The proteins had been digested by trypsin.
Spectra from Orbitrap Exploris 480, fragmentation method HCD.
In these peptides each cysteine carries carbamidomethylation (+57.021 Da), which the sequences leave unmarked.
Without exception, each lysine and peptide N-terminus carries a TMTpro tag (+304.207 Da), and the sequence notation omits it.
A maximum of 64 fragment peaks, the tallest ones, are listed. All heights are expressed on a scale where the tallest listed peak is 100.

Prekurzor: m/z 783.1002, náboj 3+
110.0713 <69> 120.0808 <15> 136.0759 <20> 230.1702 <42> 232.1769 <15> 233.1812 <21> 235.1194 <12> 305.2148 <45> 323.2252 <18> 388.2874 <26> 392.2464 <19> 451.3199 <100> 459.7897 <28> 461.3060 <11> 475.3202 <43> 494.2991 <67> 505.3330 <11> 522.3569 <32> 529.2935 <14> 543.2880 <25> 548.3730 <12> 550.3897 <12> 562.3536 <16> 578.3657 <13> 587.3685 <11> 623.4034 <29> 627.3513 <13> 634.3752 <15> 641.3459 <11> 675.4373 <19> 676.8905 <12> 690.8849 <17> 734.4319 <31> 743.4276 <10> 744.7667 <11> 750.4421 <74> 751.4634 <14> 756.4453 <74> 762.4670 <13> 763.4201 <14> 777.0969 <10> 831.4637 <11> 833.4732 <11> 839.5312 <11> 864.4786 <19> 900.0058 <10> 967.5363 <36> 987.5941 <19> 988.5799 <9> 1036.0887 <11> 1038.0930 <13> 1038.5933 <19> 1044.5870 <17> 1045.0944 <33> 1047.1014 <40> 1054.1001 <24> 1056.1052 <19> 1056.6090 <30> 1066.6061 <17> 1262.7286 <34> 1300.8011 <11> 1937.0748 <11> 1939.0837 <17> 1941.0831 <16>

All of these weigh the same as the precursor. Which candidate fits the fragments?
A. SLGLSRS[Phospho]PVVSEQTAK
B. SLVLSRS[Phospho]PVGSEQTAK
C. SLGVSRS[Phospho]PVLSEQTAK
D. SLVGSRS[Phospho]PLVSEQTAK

SLGLSRS[Phospho]PVVSEQTAK, option A.

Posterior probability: 99%
Fragment ions: y1 = 451.3199 | precursor-H3PO4+++ = 750.4421 | b7-H3PO4++ = 494.2991 | tag ion = 305.2148 | y6 = 967.5363 | y9 = 1262.7286 | y2 = 522.3569 | y4-NH3 = 734.4319 | y3 = 623.4034 | b6++ = 459.7897 | b7++ = 543.2880 | b14-H3PO4++ = 864.4786 | b7-H3PO4 = 987.5941 | b4 = 675.4373 | b1 = 392.2464 | b10++ = 690.8849 | y7 = 1066.6061 | b3 = 562.3536 | y4 = 751.4634 | b5 = 762.4670 | b2 = 505.3330 | b9++ = 641.3459 | b15-H3PO4++ = 900.0058 | precursor-H2O+++ = 777.0969